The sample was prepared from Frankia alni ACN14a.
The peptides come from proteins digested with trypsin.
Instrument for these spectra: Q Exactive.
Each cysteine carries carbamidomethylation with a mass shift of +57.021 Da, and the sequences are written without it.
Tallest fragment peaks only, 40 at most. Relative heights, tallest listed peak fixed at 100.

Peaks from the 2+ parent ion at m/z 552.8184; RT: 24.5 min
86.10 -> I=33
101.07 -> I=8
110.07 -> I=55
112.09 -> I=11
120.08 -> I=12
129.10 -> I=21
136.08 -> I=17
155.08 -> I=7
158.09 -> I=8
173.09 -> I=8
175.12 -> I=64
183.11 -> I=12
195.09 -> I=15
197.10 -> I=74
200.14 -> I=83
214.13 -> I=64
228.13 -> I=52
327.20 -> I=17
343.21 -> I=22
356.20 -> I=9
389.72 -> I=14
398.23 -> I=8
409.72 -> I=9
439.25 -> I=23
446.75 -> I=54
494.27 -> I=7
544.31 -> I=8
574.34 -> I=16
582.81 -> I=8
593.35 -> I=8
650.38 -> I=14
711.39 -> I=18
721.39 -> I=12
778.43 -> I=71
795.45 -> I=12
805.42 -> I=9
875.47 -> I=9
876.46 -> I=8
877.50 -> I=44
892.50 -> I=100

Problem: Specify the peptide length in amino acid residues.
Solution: 11 residues.

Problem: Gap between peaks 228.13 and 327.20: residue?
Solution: Measured gap 99.07 versus residue mass 99.07: a match to valine (V).

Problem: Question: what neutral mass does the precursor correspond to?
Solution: The calculation (m/z − 1.00728) × 2 returns 1103.622 Da.

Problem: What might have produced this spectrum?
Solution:
1) NLVGAGHLPAR (prob. 0.99)

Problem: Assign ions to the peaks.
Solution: 175.12 y1+; 343.21 y3+; 593.35 y5+; 650.38 y6+; 778.43 y8+; 389.72 y8++; 877.50 y9+; 439.25 y9++; 228.13 b2+; 327.20 b3+; 158.09 y1-NH3+; 494.27 b6-H2O+; 200.14 a2+; 544.31 p-NH3++; 195.09 int GH; 86.10 imm. L/I; 110.07 imm. H; 112.09 imm. R-NH3

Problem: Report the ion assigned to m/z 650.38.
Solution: The peak at m/z 650.38 is y6+: the last 6 residues (GHLPAR), charge 1+.